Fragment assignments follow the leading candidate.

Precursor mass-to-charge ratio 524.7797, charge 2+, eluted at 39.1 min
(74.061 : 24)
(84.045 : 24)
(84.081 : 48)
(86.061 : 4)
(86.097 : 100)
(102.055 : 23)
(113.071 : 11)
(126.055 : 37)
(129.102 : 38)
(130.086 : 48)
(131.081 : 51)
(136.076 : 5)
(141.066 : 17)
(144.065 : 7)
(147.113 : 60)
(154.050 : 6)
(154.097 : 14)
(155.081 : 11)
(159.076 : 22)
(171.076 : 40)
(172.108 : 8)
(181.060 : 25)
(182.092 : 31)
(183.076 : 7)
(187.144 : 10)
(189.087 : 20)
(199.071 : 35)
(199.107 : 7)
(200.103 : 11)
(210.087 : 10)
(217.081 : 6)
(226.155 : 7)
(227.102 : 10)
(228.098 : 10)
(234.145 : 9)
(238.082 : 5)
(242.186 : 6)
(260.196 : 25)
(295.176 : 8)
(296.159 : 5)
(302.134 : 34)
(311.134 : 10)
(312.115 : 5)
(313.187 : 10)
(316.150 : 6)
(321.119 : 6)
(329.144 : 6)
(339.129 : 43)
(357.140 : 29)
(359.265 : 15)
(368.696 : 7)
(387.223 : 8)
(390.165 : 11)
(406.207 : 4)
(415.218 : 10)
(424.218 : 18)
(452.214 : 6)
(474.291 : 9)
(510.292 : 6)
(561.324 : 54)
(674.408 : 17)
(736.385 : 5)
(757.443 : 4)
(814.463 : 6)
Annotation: y1 at 147.113, y2 at 260.196, y3 at 359.265, y4 at 474.291, y5 at 561.324, y6 at 674.408, b2 at 217.081, y1-H2O at 129.102, y1-NH3 at 130.086, y2-H2O at 242.186, y7-H2O at 757.443, y8-H2O at 814.463, b2-H2O at 199.071, b4-H2O at 357.140, a1 at 102.055, a2 at 189.087, internal-SDV at 302.134, internal-LSD at 316.150, internal-LSDV at 415.218, immonium T at 74.061, immonium E-H2O at 84.045, immonium K-NH3 at 84.081, immonium L/I at 86.097
Hits:
- ESGTLSDVIK | secure, 99%
Mods: none | Elemental formula: C44H77N11O18 | Calculated monoisotopic mass: 1047.5448 Da | Error: +0.0 ppm | Explained intensity: 55% | Backbone bonds with an ion: 7 of 9 | Source protein: Malic enzyme, NAD binding domain protein (BG04_24, A0A0B6ADQ4) | Residues: 244-253 | Species: Priestia megaterium | Observed mass: 1047.545 Da

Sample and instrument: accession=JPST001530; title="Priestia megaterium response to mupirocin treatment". Origin (species): Priestia megaterium NBRC 15308 = ATCC 14581. The digest was prepared with trypsin. Note that the instrument was Q Exactive.